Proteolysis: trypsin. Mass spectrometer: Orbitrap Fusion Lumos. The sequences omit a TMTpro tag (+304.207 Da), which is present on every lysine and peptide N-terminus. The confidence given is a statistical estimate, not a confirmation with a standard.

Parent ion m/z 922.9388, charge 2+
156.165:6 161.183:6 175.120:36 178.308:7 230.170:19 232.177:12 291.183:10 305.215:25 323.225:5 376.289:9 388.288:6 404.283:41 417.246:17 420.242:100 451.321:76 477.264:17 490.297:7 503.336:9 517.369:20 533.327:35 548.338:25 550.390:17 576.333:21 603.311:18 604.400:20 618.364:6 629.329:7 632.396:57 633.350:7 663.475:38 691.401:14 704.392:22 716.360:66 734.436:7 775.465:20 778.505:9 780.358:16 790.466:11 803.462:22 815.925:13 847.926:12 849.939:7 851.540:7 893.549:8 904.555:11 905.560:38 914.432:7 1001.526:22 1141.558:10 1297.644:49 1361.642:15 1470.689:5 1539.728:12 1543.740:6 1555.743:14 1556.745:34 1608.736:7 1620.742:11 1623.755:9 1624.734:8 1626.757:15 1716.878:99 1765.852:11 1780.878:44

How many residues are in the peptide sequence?
A total of 14 residues.

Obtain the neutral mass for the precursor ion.
Taking the proton mass 1.00728 off the m/z and then multiplying by 2 gives 1843.863 Da.

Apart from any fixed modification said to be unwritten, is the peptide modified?
Modified: yes (oxidation on M7 and oxidation on M10).

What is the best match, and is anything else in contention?
1) DGVGAVM(ox)DSM(ox)ELER (high, 99%)

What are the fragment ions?
* 175.120 = y(1)
* 305.215 = cleaved tag
* 417.246 = y(3)
* 420.242 = b(1)
* 477.264 = b(2)
* 548.338 = a(3)
* 576.333 = b(3)
* 629.329 = y(5)-CH4SO
* 633.350 = b(4)
* 704.392 = b(5)
* 716.360 = y(6)-CH4SO
* 775.465 = a(6)
* 780.358 = y(6)
* 803.462 = b(6)
* 914.432 = prec-NH3(2+)
* 1001.526 = b(8)-CH4SO
* 1361.642 = y(13)-CH4SO

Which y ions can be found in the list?
y1, y3 and y6.

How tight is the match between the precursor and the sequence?
A theoretical m/z of 922.9381 puts the error at +0.8 ppm.

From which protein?
Elongation factor G, mitochondrial (Gfm1, Q8K0D5), residues 84 to 97.